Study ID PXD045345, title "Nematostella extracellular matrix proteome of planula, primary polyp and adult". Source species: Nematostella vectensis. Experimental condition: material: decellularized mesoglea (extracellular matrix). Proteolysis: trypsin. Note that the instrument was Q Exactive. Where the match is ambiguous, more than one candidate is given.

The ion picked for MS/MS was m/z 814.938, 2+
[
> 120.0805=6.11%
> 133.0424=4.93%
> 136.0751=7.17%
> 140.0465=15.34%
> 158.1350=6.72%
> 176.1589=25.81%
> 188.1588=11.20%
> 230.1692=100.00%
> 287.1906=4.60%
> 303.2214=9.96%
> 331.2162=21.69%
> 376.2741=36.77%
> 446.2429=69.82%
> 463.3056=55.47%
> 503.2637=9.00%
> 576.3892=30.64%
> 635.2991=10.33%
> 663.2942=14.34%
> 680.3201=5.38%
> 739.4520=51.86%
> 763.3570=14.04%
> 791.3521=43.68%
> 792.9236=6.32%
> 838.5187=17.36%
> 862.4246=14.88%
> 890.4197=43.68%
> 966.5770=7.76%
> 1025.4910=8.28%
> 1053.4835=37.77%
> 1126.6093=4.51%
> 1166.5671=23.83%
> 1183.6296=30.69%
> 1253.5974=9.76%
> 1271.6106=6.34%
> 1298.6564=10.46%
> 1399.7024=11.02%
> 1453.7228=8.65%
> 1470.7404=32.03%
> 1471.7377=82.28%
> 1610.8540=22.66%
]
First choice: (+229.16)-TDGC(+57.02)QVYLSK(+229.16)
Chance of being right: 0.99
Explained intensity: 74%
Precursor neutral mass: 1627.861 Da
Marked peaks:
| m/z | ion |
|---|---|
| 376.27 | y1 |
| 463.31 | y2 |
| 576.39 | y3 |
| 739.45 | y4 |
| 838.52 | y5 |
| 966.58 | y6 |
| 1126.61 | y7 |
| 1183.63 | y8 |
| 1298.66 | y9 |
| 331.22 | b1 |
| 446.24 | b2 |
| 503.26 | b3 |
| 663.29 | b4 |
| 791.35 | b5 |
| 890.42 | b6 |
| 1053.48 | b7 |
| 1166.57 | b8 |
| 1253.60 | b9 |
| 303.22 | a1 |
| 635.30 | a4 |
| 763.36 | a5 |
| 862.42 | a6 |
| 1025.49 | a7 |
| 133.04 | imm. C(cam) |
| 136.08 | imm. Y |
| 230.17 | intact tag |